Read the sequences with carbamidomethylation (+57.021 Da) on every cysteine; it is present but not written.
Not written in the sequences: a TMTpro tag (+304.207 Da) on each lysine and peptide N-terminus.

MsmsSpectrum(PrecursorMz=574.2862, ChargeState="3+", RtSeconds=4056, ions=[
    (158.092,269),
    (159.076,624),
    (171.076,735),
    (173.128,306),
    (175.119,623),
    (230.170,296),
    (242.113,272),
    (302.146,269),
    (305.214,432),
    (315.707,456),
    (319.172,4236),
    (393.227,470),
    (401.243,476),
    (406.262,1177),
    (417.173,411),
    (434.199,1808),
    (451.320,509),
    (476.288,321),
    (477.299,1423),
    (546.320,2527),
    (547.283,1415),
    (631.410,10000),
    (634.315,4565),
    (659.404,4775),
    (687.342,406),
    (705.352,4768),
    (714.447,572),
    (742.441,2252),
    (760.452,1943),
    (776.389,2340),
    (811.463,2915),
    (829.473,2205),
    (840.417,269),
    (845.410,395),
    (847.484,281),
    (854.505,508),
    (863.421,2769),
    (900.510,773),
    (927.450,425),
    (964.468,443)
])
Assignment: TAS(ph)LTSAASIDGSR
Estimated confidence: 99%
Also possible: n/a
Elemental formula: C61[13C]7H119N18[15N]2O29P | Error: +0.2 ppm | Share of listed intensity explained: 63% | Cleavages seen: 11 of 13 | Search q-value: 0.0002 | Measured neutral mass: 1719.837 Da
Fragment matches: 175.119: y1 | 319.172: y3 | 434.199: y4 | 547.283: y5 | 634.315: y6 | 705.352: y7 | 776.389: y8 | 863.421: y9 | 964.468: y10 | 406.262: b1 | 477.299: b2 | 158.092: y1-NH3 | 302.146: y3-NH3 | 417.173: y4-NH3 | 687.342: y7-H2O | 845.410: y9-H2O | 546.320: b3-H3PO4 | 659.404: b4-H3PO4 | 760.452: b5-H3PO4 | 840.417: b5-H2O | 847.484: b6-H3PO4 | 927.450: b6-H2O | 159.076: internal SA | 305.214: whole tag

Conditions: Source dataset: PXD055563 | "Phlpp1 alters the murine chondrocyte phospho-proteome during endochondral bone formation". Sample organism: Mus musculus. Recorded for this sample: material: chondrocytes; extract: phosphopeptide enriched (Fe-NTA); fraction: 03. The digestion used trypsin. What were the spectra measured on? Orbitrap Fusion Lumos.